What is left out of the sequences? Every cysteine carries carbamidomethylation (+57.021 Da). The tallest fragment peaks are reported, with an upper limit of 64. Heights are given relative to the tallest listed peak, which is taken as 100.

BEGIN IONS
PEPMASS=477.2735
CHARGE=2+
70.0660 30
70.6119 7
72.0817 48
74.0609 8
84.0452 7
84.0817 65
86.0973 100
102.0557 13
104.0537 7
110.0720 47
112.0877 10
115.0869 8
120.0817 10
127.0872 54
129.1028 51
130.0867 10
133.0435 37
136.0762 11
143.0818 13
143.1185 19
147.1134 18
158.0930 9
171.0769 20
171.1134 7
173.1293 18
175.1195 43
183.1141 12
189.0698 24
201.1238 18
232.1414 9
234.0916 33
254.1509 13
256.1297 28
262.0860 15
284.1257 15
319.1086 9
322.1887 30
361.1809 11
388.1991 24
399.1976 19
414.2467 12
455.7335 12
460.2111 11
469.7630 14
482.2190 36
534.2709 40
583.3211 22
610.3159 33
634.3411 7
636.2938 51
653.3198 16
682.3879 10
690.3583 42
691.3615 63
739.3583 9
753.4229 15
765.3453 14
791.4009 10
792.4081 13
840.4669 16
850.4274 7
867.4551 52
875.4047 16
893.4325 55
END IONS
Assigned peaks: 86.0973 (imm L/I) | 84.0817 (imm K-NH3) | 129.1028 (y1-H2O+) | 72.0817 (imm V) | 110.0720 (imm H) | 322.1887 (AIH internal) | 583.3211 (y5+) | 399.1976 (y3+) | 173.1293 (a2+) | 147.1134 (y1+) | 201.1238 (b2+) | 840.4669 (y8+) | 753.4229 (y7+) | 254.1509 (b3-H2O+) | 183.1141 (b2-H2O+) | 682.3879 (y6+) | 130.0867 (y1-NH3+)
Top candidate: LSAVAIHDK (0.99)
Modifications: none
Monoisotopic mass: 952.5342 Da
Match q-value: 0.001
Precursor neutral mass: 952.532 Da

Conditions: Sample source (organism): Enterobacter cloacae. Recorded for this sample: strain: ATCC 23355; material: cell lysate; extract: streptavidin enrichment of click-labelled proteins. Protease: trypsin. Recorded on Q Exactive Plus. Processing: isotope clusters collapsed and converted to charge 1; other peaks left as measured.